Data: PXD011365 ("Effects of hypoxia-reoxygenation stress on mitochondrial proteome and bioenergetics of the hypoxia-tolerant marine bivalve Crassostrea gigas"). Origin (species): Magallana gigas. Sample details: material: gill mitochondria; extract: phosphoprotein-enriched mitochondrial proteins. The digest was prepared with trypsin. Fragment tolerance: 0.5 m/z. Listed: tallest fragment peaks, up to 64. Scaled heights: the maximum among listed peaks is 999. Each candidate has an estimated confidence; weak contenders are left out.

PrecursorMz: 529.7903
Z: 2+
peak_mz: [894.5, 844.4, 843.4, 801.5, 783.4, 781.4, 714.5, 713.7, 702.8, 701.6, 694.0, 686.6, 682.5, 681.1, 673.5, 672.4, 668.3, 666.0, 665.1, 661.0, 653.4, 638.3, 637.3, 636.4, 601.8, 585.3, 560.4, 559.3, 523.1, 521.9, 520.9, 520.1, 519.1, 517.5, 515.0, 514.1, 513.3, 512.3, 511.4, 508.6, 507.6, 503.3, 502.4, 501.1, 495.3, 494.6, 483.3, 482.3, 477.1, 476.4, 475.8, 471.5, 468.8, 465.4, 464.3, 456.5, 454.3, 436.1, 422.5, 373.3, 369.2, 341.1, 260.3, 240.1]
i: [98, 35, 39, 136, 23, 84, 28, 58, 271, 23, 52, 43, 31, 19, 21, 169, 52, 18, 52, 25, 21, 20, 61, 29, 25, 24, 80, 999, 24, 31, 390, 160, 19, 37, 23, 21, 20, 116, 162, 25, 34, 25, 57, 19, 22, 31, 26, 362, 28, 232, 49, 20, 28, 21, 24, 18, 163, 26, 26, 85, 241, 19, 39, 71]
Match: EQEIGEIIK
Certainty: very strong
Competing matches: nothing close
Modifications: none; Elemental formula: C46H79N11O17; Mass error: +0.5 ppm; Explained intensity: 56%; Bonds covered: 6 of 8; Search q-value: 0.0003; Precursor neutral mass: 1057.566 Da
Peak labels: 240.1: b2-H2O, 260.3: y2, 369.2: b3-H2O, 373.3: y3, 482.3: b4-H2O, 502.4: y4, 503.3: y4 isotope, 520.9: precursor-H2O++, 559.3: y5, 560.4: y5 isotope, 668.3: b6-H2O, 672.4: y6, 673.5: y6 isotope, 781.4: b7-H2O, 801.5: y7, 894.5: b8-H2O